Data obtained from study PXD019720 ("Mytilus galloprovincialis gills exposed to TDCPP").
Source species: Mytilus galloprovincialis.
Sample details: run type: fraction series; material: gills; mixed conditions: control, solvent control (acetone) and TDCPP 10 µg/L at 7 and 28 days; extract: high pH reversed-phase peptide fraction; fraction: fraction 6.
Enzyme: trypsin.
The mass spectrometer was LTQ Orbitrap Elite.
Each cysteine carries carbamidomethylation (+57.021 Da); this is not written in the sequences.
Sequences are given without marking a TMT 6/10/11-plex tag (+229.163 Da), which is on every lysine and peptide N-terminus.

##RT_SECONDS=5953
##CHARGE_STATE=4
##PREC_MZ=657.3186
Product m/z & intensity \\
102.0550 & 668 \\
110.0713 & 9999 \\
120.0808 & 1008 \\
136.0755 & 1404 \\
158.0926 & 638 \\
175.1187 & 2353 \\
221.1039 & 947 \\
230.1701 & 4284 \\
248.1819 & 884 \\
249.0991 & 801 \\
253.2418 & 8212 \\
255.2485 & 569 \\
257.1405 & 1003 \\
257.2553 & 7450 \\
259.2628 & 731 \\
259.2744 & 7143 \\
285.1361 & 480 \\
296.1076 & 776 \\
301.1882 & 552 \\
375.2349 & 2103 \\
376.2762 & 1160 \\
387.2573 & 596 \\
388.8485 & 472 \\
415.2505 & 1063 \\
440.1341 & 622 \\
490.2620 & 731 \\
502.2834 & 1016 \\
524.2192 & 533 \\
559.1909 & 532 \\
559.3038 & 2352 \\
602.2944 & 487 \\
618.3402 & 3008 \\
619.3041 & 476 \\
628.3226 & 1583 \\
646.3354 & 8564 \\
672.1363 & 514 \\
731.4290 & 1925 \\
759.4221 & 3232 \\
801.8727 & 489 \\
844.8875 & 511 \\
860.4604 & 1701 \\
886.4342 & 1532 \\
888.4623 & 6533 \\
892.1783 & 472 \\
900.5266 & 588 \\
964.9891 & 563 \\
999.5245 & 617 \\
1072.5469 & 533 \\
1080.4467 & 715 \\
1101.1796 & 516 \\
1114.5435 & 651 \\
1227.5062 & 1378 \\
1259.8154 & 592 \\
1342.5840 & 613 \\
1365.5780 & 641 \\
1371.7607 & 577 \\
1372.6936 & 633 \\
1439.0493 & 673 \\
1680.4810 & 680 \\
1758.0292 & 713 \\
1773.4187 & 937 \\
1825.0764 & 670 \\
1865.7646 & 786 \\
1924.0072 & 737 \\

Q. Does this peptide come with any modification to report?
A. No, none to report.

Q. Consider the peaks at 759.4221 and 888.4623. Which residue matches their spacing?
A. The gap amounts to 129.0402; the matching residue is glutamate (E) at residue mass 129.0426.

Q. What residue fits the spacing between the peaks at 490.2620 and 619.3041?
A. They sit 129.0421 apart, and that matches glutamate (E) (residue mass 129.0426).

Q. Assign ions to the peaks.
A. 175.1187 y1 +R | 375.2349 y3 +VT | 490.2620 y4 +D | 619.3041 y5 +E | 415.2505 b2 +GQ | 502.2834 b3 +S | 559.3038 b4 +G | 646.3354 b5 +S | 759.4221 b6 +I | 888.4623 b7 +E | 158.0926 y1-NH3 | 886.4342 y7-NH3 | 999.5245 y8-NH3 | 1114.5435 y9-NH3 | 628.3226 b5-H2O | 387.2573 a2 | 618.3402 a5 | 731.4290 a6 | 257.1405 int. HF-CO | 285.1361 int. HF | 102.0550 imm. E | 110.0713 imm. H | 120.0808 imm. F | 136.0755 imm. Y | 230.1701 intact tag

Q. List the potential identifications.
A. {"GQSGSIEHFCYDIQREDVTR": "99%"}